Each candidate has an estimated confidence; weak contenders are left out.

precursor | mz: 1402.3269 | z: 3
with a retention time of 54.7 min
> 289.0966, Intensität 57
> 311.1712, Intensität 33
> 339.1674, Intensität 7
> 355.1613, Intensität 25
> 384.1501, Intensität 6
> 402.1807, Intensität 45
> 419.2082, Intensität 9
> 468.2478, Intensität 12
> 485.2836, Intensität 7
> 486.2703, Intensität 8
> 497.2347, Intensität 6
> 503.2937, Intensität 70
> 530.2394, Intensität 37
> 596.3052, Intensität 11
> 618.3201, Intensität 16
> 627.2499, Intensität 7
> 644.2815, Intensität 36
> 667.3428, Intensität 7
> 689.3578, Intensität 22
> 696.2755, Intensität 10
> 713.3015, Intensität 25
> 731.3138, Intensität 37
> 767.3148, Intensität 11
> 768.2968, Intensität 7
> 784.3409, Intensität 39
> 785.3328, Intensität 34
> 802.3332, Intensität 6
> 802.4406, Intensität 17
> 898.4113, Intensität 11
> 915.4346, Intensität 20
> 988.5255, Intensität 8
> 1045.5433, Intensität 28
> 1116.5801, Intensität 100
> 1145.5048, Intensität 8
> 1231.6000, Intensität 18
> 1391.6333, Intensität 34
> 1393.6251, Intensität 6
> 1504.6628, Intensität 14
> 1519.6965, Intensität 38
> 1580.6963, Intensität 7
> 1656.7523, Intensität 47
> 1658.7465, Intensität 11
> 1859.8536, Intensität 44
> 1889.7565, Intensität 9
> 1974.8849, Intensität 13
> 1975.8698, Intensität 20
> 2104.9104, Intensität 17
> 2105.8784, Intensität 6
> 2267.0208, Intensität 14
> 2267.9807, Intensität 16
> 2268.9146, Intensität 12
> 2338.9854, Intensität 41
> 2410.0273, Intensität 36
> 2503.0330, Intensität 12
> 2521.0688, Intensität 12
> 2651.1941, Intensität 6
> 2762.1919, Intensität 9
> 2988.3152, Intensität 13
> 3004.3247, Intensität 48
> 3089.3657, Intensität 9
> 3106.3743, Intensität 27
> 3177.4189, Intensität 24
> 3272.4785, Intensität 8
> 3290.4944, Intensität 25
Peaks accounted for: 289.0966 [b2]; 355.1613 [int PEQ]; 402.1807 [b3]; 468.2478 [int PEQL]; 485.2836 [y4-H2O]; 486.2703 [y4-NH3]; 503.2937 [y4]; 530.2394 [b4]; 596.3052 [int PEQLQ]; 618.3201 [y5]; 627.2499 [b5-NH3]; 644.2815 [b5]; 667.3428 [int PEQLQA]; 689.3578 [y6]; 713.3015 [b6-H2O]; 731.3138 [b6]; 784.3409 [b7-H2O]; 802.4406 [y7]; 898.4113 [b8-NH3]; 915.4346 [b8]; 988.5255 [y8]; 1045.5433 [y9]; 1116.5801 [y10]; 1231.6000 [y11]; 1391.6333 [y12]; 1519.6965 [y13]; 1580.6963 [b28^2]; 1656.7523 [y14]; 1975.8698 [y17]; 2104.9104 [y18]; 2267.9807 [y19]; 2521.0688 [y22-NH3]; 2651.1941 [y23]; 2988.3152 [y26-NH3]; 3089.3657 [b27]; 3106.3743 [y27]; 3177.4189 [y28]; 3272.4785 [y29-H2O]; 3290.4944 [y29]
Interpretation: [+57.0215]-AC[+57.0215]LQNSAIIATPEQLQAAYEDGFHQC[+57.0215]DAGWLADQTVR
Reliability: 90%
Modifications: carbamidomethylation on the N-terminus, carbamidomethylation on C2 and carbamidomethylation on C26 | Formula: C180H274N52O61S2 | Monoisotopic mass: 4203.9378 Da | Precursor error: +5.0 ppm | Bonds covered: 23 of 36 | From protein: Aggrecan core protein (Acan, Q61282) | Precursor neutral mass: 4203.959 Da | Stretches of unproven order: A1-C2, A7-I8, T11-Q14, L15-A18, D21-F23, Q34-R37

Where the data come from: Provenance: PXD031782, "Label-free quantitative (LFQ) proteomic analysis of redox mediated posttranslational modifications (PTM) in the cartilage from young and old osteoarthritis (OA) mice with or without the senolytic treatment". Sampled organism(s): Mus musculus. The study asks whether intra-articular senolytic treatment (UBX0101, a p53/MDM2 interaction inhibitor) changes oxidative post-translational modifications (advanced glycation and lipoxidation end products) and protein abundance in knee joint cartilage of young and aged mice with surgically induced osteoarthritis. Young (10 week) and aged (19 month) male mice received anterior cruciate ligament transection and then vehicle or UBX0101 injections, and cartilage proteins were analysed by label-free proteomics. The sample: strain: C57BL/6; material: knee joint cartilage; health: osteoarthritis (anterior cruciate ligament transection). Digestion was done with trypsin. The instrument was Q Exactive HF.